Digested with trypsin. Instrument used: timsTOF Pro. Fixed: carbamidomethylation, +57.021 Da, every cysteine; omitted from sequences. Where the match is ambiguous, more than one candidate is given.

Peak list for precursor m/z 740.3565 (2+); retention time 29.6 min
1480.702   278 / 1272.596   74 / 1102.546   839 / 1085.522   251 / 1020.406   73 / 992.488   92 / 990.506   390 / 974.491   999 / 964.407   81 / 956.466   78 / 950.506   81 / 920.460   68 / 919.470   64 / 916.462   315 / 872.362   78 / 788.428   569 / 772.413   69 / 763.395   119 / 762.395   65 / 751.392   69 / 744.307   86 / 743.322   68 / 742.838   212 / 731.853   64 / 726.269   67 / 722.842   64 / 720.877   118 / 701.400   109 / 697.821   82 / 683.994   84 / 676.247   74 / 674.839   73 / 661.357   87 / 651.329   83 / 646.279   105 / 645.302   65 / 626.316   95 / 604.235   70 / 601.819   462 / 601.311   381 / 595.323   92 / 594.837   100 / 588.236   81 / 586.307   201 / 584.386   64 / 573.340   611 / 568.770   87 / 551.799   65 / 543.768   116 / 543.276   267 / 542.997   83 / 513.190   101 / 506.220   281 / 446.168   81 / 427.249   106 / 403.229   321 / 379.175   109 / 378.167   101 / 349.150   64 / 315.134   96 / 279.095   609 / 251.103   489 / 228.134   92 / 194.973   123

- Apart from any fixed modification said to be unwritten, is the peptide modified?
  Nope.

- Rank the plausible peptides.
  DYVQGESQGLLDR (0.99)

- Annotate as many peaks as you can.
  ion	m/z
y9	974.491
y10	1102.546
y5	573.340
b2	279.095
y7	788.428
a2	251.103
y11++	601.311
y3	403.229
b4	506.220
y10-NH3	1085.522
y6	701.400
b3	378.167
int VQ	228.134
b9	964.407
y9-H2O	956.466
prec-NH3++	731.853

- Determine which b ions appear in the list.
  b2, b3, b4 and b9.

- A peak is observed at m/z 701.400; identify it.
  m/z 701.400 is labelled y6, which refers to the last 6 residues (QGLLDR), charge 1+.

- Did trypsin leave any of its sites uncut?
  Missed sites: 0.